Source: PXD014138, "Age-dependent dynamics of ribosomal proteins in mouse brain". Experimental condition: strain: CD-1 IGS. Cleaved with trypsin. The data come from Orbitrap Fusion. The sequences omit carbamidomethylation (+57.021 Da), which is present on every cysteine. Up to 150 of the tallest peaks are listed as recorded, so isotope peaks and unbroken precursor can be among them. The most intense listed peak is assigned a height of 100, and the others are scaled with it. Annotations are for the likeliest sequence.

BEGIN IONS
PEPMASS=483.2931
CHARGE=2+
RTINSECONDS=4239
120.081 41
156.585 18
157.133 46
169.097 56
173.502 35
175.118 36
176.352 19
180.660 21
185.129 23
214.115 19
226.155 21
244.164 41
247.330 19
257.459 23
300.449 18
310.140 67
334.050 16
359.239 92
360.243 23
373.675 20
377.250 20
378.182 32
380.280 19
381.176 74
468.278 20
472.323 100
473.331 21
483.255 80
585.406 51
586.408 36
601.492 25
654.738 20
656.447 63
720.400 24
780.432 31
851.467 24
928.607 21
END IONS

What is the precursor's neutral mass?
Subtract 1.00728 from the m/z and multiply the result by 2: 964.572 Da.

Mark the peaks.
175.118 -> y1, 359.239 -> y3, 472.323 -> y4, 585.406 -> y5, 656.447 -> y6, 377.250 -> y7^2, 310.140 -> b3, 381.176 -> b4, 157.133 -> int(AL-CO), 169.097 -> int(PA), 185.129 -> int(AL), 360.243 -> y3 iso1, 473.331 -> y4 iso1, 586.408 -> y5 iso1

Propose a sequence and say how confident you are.
(pyro)-QTPALIAIR
ID confidence: near certain

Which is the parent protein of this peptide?
3-alpha-hydroxysteroid dehydrogenase type 1 (Akr1c14, Q91WT7), residues 250 to 258.